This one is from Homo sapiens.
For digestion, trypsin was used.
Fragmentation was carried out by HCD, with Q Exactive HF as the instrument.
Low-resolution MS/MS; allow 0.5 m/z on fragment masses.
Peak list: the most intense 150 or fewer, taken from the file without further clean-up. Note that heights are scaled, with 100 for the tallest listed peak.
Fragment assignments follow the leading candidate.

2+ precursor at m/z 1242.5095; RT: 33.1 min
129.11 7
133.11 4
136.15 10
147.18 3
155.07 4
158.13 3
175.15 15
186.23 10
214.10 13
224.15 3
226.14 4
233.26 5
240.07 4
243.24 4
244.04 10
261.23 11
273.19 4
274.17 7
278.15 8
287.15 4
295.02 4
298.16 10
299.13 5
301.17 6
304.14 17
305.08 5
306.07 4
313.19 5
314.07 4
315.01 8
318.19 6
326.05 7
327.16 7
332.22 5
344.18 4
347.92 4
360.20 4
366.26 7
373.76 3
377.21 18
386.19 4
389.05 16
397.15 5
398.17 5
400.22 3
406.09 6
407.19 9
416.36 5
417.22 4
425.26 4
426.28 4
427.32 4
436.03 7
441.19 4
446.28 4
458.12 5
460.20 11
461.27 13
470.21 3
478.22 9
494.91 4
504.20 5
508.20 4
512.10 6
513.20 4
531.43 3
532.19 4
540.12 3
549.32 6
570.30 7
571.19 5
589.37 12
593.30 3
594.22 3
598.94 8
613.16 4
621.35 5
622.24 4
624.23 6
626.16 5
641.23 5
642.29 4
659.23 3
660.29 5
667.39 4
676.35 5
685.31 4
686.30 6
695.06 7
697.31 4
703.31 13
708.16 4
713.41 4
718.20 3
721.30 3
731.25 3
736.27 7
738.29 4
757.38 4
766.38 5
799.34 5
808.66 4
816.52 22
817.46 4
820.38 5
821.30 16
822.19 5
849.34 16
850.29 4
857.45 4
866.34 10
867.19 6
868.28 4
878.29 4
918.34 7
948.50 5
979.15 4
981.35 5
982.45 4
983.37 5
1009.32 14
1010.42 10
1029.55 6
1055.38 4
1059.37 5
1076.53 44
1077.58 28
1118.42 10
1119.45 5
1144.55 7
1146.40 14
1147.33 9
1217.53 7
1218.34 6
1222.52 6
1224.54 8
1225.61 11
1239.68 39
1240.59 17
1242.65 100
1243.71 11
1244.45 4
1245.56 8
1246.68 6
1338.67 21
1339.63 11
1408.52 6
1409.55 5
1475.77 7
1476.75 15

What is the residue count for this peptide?
Residues: 19.

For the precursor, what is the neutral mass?
Multiplying (m/z − 1.00728) by 2 gives a neutral mass of 2483.004 Da.

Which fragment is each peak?
175.15 (y1 +R); 304.14 (y2 +E); 504.20 (y4 +AE); 816.52 (y7 +PNT); 1076.53 (y9 +PY); 1239.68 (y10 +Y); 1338.67 (y11 +V); 1475.77 (y12 +H); 274.17 (b2 +IC(+57.02)); 389.05 (b3 +D); 549.32 (b4 +C(+57.02)); 849.34 (b6 +YH); 1009.32 (b7 +C(+57.02)); 1146.40 (b8 +H); 1245.56 (b9 +V); 1408.52 (b10 +Y); 158.13 (y1-NH3); 287.15 (y2-NH3); 799.34 (y7-NH3); 1222.52 (y10-NH3); 821.30 (a6); 981.35 (a7); 1118.42 (a8); 136.15 (Imm-Y); 817.46 (y7 13C); 850.29 (b6 13C); 1010.42 (b7 13C); 1077.58 (y9 13C); 1147.33 (b8 13C); 1240.59 (y10 13C); 1246.68 (b9 13C); 1339.63 (y11 13C); 1409.55 (b10 13C)

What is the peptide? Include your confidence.
IC(+57.02)DC(+57.02)YHC(+57.02)HVYPYPNTAEER
Conf.: almost certain